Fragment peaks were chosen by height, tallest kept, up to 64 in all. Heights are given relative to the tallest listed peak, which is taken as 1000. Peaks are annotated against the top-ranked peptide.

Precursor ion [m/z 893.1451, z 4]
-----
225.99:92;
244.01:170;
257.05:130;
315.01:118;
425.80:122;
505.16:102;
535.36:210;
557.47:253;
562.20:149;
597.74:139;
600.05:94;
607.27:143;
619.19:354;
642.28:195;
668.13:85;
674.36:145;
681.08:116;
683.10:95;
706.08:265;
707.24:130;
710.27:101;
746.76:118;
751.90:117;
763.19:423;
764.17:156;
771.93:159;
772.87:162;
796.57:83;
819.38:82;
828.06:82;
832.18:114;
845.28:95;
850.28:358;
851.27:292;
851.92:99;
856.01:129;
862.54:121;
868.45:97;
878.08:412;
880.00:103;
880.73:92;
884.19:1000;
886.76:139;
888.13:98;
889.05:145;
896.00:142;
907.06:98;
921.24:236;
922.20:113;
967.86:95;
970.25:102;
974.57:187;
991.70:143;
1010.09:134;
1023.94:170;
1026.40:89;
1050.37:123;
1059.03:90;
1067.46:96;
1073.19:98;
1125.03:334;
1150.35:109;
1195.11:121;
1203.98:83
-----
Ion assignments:
y5 505.16
y6 +G 562.20
y7 +G 619.19
y9 +GS 763.19
y10 +S 850.28
y10++ 425.80
y11 +A 921.24
y12 +E 1050.37
y19++ 884.19
b9++ 535.36
b11++ +GS 607.27
b14++ +SLE 771.93
b15++ +M[Oxidation] 845.28
b19++ 1023.94
b20++ +S 1067.46
b23++ +NSA 1203.98
y9 isotope 764.17
y11 isotope 922.20
Candidates, best first:
#1 RRNESVVNNGSSLEM[Oxidation]GGNESNSANEASGSGGGSGER, probability 90%
Mods: oxidation on M15 | Elemental formula: C134H221N51O62S | Calculated monoisotopic mass: 3568.5429 Da | Mass error: +2.4 ppm | Cleavages seen: 15 of 35 | Protein match: Inhibitor of growth protein (Dmel\CG7379, Q9VEF5) | Residues: 235-270 | Observed mass: 3568.551 Da | Order not shown by the fragments: R1-N9, G10-S11, S12-E14, N18-E19, N21-A23, G28-S29, G32-R36

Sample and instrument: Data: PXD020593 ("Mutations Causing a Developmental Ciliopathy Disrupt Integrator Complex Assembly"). Species listed for the study: Drosophila melanogaster and Homo sapiens. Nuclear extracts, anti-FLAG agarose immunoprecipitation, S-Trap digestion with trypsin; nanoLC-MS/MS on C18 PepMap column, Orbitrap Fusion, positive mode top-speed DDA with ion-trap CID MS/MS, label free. Sample details: strain: S2. The enzyme used for digestion was trypsin. Instrument of acquisition: Orbitrap Fusion. Expect fragment mass errors of up to 0.5 m/z.